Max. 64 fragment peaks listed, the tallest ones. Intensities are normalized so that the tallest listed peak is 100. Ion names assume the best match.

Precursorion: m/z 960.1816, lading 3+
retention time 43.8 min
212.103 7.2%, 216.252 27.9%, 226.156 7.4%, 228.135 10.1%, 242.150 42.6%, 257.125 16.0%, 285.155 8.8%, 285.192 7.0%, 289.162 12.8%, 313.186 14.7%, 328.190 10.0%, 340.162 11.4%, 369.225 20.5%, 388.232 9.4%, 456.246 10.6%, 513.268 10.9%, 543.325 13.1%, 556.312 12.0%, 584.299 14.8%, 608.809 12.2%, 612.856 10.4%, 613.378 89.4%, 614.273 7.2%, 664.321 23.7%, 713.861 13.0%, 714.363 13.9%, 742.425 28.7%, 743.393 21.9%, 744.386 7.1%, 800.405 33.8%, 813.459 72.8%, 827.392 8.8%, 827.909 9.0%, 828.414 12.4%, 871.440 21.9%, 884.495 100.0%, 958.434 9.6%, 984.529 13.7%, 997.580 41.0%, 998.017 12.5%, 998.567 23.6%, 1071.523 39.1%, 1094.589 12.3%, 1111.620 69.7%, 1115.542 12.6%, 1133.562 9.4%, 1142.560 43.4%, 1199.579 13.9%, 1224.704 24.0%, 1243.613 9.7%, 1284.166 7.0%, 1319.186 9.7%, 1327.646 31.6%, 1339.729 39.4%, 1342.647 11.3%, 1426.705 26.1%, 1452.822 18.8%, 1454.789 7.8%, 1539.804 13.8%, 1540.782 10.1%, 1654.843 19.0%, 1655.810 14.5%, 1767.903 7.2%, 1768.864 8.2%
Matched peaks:
m/z 289.162: y2
m/z 388.232: y3
m/z 613.378: y5
m/z 742.425: y6
m/z 813.459: y7
m/z 884.495: y8
m/z 997.580: y9
m/z 1111.620: y10
m/z 556.312: y10^2
m/z 1224.704: y11
m/z 612.856: y11^2
m/z 1339.729: y12
m/z 1452.822: y13
m/z 1319.186: y25^2
m/z 242.150: b3
m/z 313.186: b4
m/z 614.273: b7
m/z 827.392: b9
m/z 958.434: b10
m/z 1071.523: b11
m/z 1142.560: b12
m/z 1199.579: b13
m/z 1327.646: b14
m/z 664.321: b14^2
m/z 1426.705: b15
m/z 713.861: b15^2
m/z 1539.804: b16
m/z 1654.843: b17
m/z 827.909: b17^2
m/z 1767.903: b18
m/z 998.017: b20^2
m/z 1133.562: b23^2
m/z 1094.589: y10-NH3
m/z 285.192: a4
m/z 226.156: PK internal
m/z 228.135: QV internal
m/z 257.125: AGQ internal
m/z 285.155: GQV internal
m/z 456.246: QVLD internal
m/z 714.363: b15^2+i
m/z 828.414: b17^2+i
Call: AAVAGEDGRMIAGQVLDINLAAEPKVNR, probability 99%
Mods: none | Molecular formula: C122H208N38O40S | Calculated mass: 2877.5131 Da | Precursor mass error: +3.4 ppm | Share of listed intensity explained: 75% | Cleavages seen: 20 of 27 | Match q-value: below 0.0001 | Protein match: Heterogeneous nuclear ribonucleoproteins C1/C2 (HNRNPC, P07910) | Protein positions: 65-92 | Neutral mass: 2877.523 Da | Residues whose order the peaks leave open: A1-V3, G5-D7, G8-R9, P24-K25, N27-R28

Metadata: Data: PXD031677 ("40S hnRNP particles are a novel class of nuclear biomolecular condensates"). organism=Homo sapiens. For digestion, trypsin was used.